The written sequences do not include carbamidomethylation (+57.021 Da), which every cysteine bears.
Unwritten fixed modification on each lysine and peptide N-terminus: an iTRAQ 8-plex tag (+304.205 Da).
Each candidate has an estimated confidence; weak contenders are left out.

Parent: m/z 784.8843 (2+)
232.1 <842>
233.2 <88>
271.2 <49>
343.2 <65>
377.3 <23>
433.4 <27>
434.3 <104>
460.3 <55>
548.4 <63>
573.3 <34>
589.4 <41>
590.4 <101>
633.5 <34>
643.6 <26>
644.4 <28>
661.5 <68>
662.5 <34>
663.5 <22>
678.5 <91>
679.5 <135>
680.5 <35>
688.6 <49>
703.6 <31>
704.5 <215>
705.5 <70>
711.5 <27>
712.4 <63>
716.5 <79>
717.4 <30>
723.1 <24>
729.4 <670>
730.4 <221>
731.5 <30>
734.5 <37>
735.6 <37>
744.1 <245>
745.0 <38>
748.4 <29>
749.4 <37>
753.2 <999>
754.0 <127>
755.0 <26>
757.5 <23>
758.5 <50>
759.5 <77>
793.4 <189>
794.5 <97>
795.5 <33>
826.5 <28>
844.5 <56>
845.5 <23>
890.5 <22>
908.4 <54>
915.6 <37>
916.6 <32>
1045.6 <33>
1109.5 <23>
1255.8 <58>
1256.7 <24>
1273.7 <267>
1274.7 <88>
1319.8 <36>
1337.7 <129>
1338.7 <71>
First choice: ERAN(+0.98)GM(+15.99)ELDGR, high
Mods: deamidation on N4 and oxidation on M6; Elemental formula: C55[13C]7H105N20[15N]O24S; Monoisotopic mass: 1567.7567 Da; Precursor mass error: -1.7 ppm; Explained intensity: 32%; Bonds covered: 7 of 10; Measured neutral mass: 1567.754 Da
What each peak is:
232.1,y2
793.4,y7
1337.7,b9
434.3,b1
590.4,b2
794.5,y7+i
759.5,b4-NH3
1338.7,b9+i
661.5,b3
460.3,y4
908.4,y8
758.5,b4-H2O
589.4,y5
1319.8,b9-H2O
633.5,a3
662.5,b3+i
573.3,b2-NH3
748.4,a4
644.4,b3-NH3
1109.5,b7

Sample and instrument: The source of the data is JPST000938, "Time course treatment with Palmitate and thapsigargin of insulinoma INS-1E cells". Sample origin: Rattus rattus. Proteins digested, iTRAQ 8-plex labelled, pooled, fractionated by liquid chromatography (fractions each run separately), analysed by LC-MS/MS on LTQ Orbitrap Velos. Experimental condition: material: INS-1E insulinoma cells; strain: INS-1E. Proteins were proteolysed with trypsin. Spectra from LTQ Orbitrap Velos, fragmentation method CID. MS2 resolution: low (0.5 m/z tolerance).